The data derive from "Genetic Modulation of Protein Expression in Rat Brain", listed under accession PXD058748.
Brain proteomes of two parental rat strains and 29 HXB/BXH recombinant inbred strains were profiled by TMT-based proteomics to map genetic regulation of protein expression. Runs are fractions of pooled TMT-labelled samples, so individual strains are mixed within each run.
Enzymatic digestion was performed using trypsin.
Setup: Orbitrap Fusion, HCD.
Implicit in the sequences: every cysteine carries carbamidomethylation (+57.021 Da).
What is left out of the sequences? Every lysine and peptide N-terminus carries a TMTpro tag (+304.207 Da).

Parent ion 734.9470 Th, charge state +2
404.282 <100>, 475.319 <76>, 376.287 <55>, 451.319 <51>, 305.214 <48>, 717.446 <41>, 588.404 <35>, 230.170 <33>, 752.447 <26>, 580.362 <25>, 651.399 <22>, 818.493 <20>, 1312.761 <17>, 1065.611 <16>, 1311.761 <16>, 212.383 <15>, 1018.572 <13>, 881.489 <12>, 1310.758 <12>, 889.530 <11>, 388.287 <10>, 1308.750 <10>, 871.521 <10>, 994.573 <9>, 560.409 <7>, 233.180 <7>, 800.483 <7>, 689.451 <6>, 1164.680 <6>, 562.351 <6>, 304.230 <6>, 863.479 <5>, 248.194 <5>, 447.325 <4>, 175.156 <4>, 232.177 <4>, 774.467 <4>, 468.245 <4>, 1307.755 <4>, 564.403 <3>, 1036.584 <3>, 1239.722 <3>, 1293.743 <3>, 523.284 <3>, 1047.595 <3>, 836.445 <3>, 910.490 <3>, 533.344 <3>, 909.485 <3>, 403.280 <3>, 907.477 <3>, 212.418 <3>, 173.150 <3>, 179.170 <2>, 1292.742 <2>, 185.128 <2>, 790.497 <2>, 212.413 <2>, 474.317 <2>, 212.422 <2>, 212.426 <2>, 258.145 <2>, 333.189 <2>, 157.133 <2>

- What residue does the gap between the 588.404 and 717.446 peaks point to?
  Gap: 129.042 | Match: glutamate (E) | Residue mass: 129.043

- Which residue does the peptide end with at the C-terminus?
  Lysine, K.

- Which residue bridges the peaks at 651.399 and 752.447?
  The gap comes to 101.048. The residue that fits is threonine (T), residue mass 101.048.

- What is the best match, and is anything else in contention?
  VALETAEK (99%)

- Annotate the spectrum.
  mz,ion
451.319,y1 +K
580.362,y2 +E
651.399,y3 +A
752.447,y4 +T
881.489,y5 +E
994.573,y6 +L
1065.611,y7 +A
404.282,b1 +V
475.319,b2 +A
588.404,b3 +L
717.446,b4 +E
818.493,b5 +T
889.530,b6 +A
1018.572,b7 +E
562.351,y2-H2O
863.479,y5-H2O
1047.595,y7-H2O
800.483,b5-H2O
871.521,b6-H2O
376.287,a1
447.325,a2
560.409,a3
689.451,a4
790.497,a5
157.133,int. AL-CO
185.128,int. AL
305.214,tag ion

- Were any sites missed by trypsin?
  No.

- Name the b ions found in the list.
  b1, b2, b3, b4, b5, b6 and b7.

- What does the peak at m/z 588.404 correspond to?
  The signal at m/z 588.404 is annotated b3: the first 3 residues (VAL), charge 1+.